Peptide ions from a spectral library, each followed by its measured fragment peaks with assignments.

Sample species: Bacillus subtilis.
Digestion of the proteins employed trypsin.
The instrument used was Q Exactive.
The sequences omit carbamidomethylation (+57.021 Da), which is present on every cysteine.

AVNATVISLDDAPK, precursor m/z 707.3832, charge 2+
```text
120.081 : 8
129.102 : 14 (y1-H2O+)
130.065 : 2
130.086 : 3 (y1-NH3+)
136.075 : 13
141.066 : 3
143.117 : 64 (a2+)
147.111 : 11 (y1+)
158.093 : 14 (internal NA-CO)
159.112 : 2
169.097 : 2 (internal AP)
171.113 : 39 (b2+)
173.128 : 8 (internal TV-CO)
175.118 : 2
178.052 : 4
183.113 : 2 (internal TV-H2O)
185.163 : 2
186.087 : 23 (internal NA)
186.123 : 8 (internal VN-CO)
201.121 : 5 (internal TV)
210.023 : 3
211.142 : 2
214.118 : 7 (internal VN)
226.117 : 3
226.155 : 8 (y2-H2O+)
227.139 : 3 (y2-NH3+)
228.133 : 3
240.134 : 3
243.131 : 2
244.166 : 39 (y2+)
254.150 : 7
269.124 : 26 (internal NAT-H2O)
285.155 : 53 (b3+)
287.134 : 12 (internal NAT)
313.152 : 8
315.202 : 25 (y3+)
328.197 : 4 (a4+)
340.161 : 8
341.181 : 3
351.162 : 4
353.219 : 3
355.160 : 3
356.191 : 18 (b4+)
358.169 : 2
368.193 : 22
369.180 : 3
385.135 : 3
386.205 : 8 (internal VNAT)
401.238 : 3 (internal TVIS)
410.238 : 2
412.216 : 4 (y4-H2O+)
422.198 : 7
425.475 : 2
429.238 : 3
430.226 : 15 (y4+)
431.168 : 3
439.229 : 23 (b5-H2O+)
440.216 : 8 (b5-NH3+)
457.236 : 10 (b5+)
470.202 : 2
472.795 : 2
502.214 : 3
521.273 : 5 (y10-NH3++)
522.268 : 3
538.298 : 21 (b6-H2O+)
539.293 : 3 (b6-NH3+)
545.259 : 17 (y5+)
556.305 : 5 (b6+)
570.291 : 2
615.307 : 3
622.301 : 4
625.301 : 3
629.549 : 3
658.324 : 11
684.779 : 4
696.364 : 3
697.358 : 4
697.848 : 8
698.373 : 4 (precursor-H2O++)
709.534 : 2
727.341 : 3
738.407 : 3 (b8-H2O+)
745.249 : 4
745.368 : 64 (y7+)
769.342 : 2
815.421 : 3
858.448 : 100 (y8+)
896.449 : 7
897.468 : 4
927.210 : 2
957.535 : 46 (y9+)
958.520 : 25
1058.564 : 55 (y10+)
1060.549 : 4
1068.721 : 2
1111.594 : 9 (y11-H2O+)
1129.618 : 17 (y11+)
1130.607 : 4
1243.664 : 23 (y12+)
1245.619 : 3
```
Certainty: almost certain, 99%

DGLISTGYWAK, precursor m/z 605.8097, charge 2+
```text
100.487 : 4
102.055 : 4
110.072 : 8
120.081 : 32
129.102 : 62 (y1-H2O+)
130.065 : 9
130.086 : 9 (y1-NH3+)
136.075 : 22 (Imm-Y)
143.117 : 5
147.113 : 23 (y1+)
159.091 : 6 (Imm-W)
173.055 : 7 (b2+)
173.128 : 10
175.118 : 8
197.438 : 4
199.179 : 8
200.140 : 7 (y2-H2O+)
201.123 : 9 (y2-NH3+)
204.133 : 33
215.138 : 4
218.151 : 8 (y2+)
240.134 : 23
258.143 : 44 (a3+)
260.106 : 18
272.173 : 4
275.171 : 26
276.135 : 7
286.139 : 77 (b3+)
303.113 : 7
329.243 : 4
331.144 : 45
346.210 : 42
389.167 : 6
402.177 : 9
404.228 : 25 (y3+)
506.243 : 30
567.280 : 6
577.239 : 5
595.252 : 5
624.308 : 9 (y5+)
725.354 : 22 (y6+)
812.383 : 100 (y7+)
925.473 : 39 (y8+)
1086.504 : 5
```
Certainty: almost certain, 99%

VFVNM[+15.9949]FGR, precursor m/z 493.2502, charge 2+
```text
110.071 : 3
112.087 : 3 (Imm-R-NH3)
113.059 : 3
120.081 : 100 (Imm-F)
129.102 : 20
130.085 : 10
131.069 : 3
133.085 : 4
136.075 : 22
143.117 : 3
147.113 : 13
157.133 : 3
169.096 : 3
175.118 : 10 (y1+)
178.051 : 14
185.163 : 2
200.136 : 12
201.123 : 2
210.022 : 5
219.125 : 3
219.147 : 98 (a2+)
226.080 : 3
228.135 : 3
232.139 : 3 (y2+)
247.142 : 58 (b2+)
254.742 : 3
282.150 : 9
301.755 : 2
329.667 : 3
370.177 : 3 (y6++)
379.203 : 9 (y3+)
444.220 : 2
511.324 : 4
526.240 : 8 (y4+)
530.734 : 3
566.293 : 9
576.294 : 31
577.291 : 4
640.279 : 45 (y5+)
642.294 : 3
651.250 : 4
658.354 : 4
675.358 : 52
729.353 : 9
739.361 : 50 (y6+)
740.353 : 23
822.420 : 15 (y7-CH4SO+)
886.424 : 12 (y7+)
```
Certainty: almost certain, 99%

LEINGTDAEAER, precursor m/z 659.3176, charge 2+
```text
101.071 : 8
102.055 : 8 (Imm-E)
129.102 : 20
130.049 : 2
130.086 : 12
131.081 : 11
136.075 : 21
147.113 : 17
148.060 : 7
158.059 : 11
175.085 : 8
175.119 : 13 (y1+)
178.054 : 3
183.113 : 7
185.127 : 3
193.096 : 2
197.128 : 7
200.139 : 2 (internal IN-CO)
210.026 : 4
211.107 : 3
215.138 : 71 (a2+)
219.077 : 6
228.133 : 16 (internal IN)
237.124 : 61
243.134 : 100 (b2+)
244.133 : 8
262.119 : 14
263.088 : 2
265.116 : 27
271.069 : 3
275.171 : 9
276.122 : 3
284.194 : 7
285.155 : 3 (internal ING)
288.096 : 9
305.180 : 3
306.108 : 10
328.807 : 2
341.180 : 2
351.199 : 2
356.216 : 7 (b3+)
364.185 : 2
370.131 : 6
375.195 : 12 (y3+)
430.229 : 13
434.138 : 2
482.206 : 2
504.237 : 7 (y4+)
514.266 : 3
529.243 : 3 (y10-H2O++)
529.740 : 3 (y10-NH3++)
575.272 : 27 (y5+)
580.266 : 12
585.308 : 3
592.438 : 2
608.985 : 3
628.307 : 3
637.780 : 10
650.780 : 11
663.286 : 2
690.305 : 25 (y6+)
756.352 : 2
791.346 : 17 (y7+)
813.390 : 12
826.351 : 3
830.354 : 8 (y8-H2O+)
848.373 : 56 (y8+)
850.364 : 4
883.479 : 6
884.501 : 3
885.378 : 12
900.416 : 14
927.370 : 6
939.434 : 3
944.397 : 3 (y9-H2O+)
945.395 : 18 (y9-NH3+)
946.382 : 3
947.405 : 2
956.407 : 35
962.415 : 82 (y9+)
963.405 : 29
964.421 : 3
973.375 : 7
996.448 : 2 (b10-H2O+)
997.433 : 11 (b10-NH3+)
1014.447 : 41
1037.443 : 3
1039.443 : 2
1043.396 : 2
1054.449 : 3
1055.464 : 38
1058.455 : 10 (y10-NH3+)
1075.488 : 45 (y10+)
1100.429 : 3
1143.444 : 2
1169.519 : 2
1171.456 : 2
1186.508 : 2
1189.499 : 2
1204.545 : 3 (y11+)
```
Certainty: almost certain, 99%